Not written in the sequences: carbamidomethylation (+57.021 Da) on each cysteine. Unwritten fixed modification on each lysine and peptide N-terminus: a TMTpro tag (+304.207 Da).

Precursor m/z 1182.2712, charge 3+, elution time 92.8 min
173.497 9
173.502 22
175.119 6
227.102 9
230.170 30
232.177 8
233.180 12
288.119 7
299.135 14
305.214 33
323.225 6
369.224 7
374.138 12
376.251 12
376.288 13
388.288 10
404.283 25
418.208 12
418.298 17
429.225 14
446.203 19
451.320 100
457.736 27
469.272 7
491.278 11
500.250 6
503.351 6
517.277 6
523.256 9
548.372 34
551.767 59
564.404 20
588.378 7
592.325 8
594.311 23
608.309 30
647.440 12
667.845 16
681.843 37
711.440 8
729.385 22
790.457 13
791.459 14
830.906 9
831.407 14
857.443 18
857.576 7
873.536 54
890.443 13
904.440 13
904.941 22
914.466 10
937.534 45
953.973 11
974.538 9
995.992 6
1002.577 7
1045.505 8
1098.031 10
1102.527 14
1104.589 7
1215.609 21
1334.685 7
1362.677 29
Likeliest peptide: GETHQGMGLFPSNFVTADLTAEPEM[+15.9949]IK (prob. 99%)
PTMs: oxidation on M25
Formula: C144[13C]14H248N34[15N]4O49S2
Monoisotopic mass: 3543.7875 Da
Intensity explained: 67%
Backbone bonds with an ion: 16 of 26
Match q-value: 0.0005
Species: Rattus norvegicus
Neutral mass: 3543.792 Da
Residues whose order the peaks leave open: G1-E2, P11-N13, T16-E22, P23-E24
Identified fragments: 227.102 (int(EP)), 288.119 (int(TAD)), 299.135 (int(PSN)), 305.214 (cleaved tag), 374.138 (int(PEM[+15.9949])), 429.225 (b5++), 446.203 (int(FPSN)), 451.320 (y1), 457.736 (b6++), 469.272 (y5++), 491.278 (b2), 523.256 (b7++), 551.767 (b8++), 564.404 (y2), 592.325 (b3), 608.309 (b9++), 647.440 (y3-CH4SO), 681.843 (b10++), 711.440 (y3), 729.385 (b4), 830.906 (b13++), 831.407 (b13++ iso1), 857.443 (b5), 873.536 (y5-CH4SO), 904.440 (b14++), 904.941 (b14++ iso1), 914.466 (b6), 937.534 (y5), 953.973 (b15++), 995.992 (b16-NH3++), 1002.577 (y6-CH4SO), 1045.505 (b7), 1102.527 (b8), 1215.609 (b9), 1334.685 (a10), 1362.677 (b10)

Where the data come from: The sample originates from Rattus norvegicus. Sample conditions: material: whole brain. Digestion was done with trypsin. For these measurements the instrument was Orbitrap Fusion and fragmentation was done by HCD.